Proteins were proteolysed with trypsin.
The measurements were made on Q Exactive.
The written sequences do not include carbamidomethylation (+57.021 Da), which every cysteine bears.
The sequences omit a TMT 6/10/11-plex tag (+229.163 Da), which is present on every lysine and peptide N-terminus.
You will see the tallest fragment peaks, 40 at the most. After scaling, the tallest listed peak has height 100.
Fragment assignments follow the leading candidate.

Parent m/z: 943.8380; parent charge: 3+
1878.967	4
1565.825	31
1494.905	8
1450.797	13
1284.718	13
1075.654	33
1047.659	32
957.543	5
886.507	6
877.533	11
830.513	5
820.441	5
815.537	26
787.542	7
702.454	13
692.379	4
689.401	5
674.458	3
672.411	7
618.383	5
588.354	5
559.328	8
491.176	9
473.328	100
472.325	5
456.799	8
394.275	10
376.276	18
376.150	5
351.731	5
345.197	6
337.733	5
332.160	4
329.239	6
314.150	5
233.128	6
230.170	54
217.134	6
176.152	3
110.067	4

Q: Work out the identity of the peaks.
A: 473.328 [y(2)] | 230.170 [whole tag] | 1075.654 [b(5)] | 1047.659 [a(5)] | 1565.825 [b(9)] | 815.537 [b(3)] | 376.276 [y(1)] | 702.454 [b(2)] | 1450.797 [b(8)] | 491.176 [int(PYDD)] | 456.799 [b(4)^2+] | 787.542 [a(3)] | 345.197 [b(1)] | 376.150 [int(PYD)] | 314.150 [int(PFS-18)] | 820.441 [y(5)] | 689.401 [y(4)] | 351.731 [b(2)^2+] | 588.354 [y(3)] | 332.160 [int(PFS)] | 1878.967 [b(12)-18] | 674.458 [a(2)]

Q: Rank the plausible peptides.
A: DKLPYPYDDPFSLMTDPK
How sure: almost certain, 99%
Lower-ranked matches: none

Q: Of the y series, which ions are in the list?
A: y1, y2, y3, y4 and y5.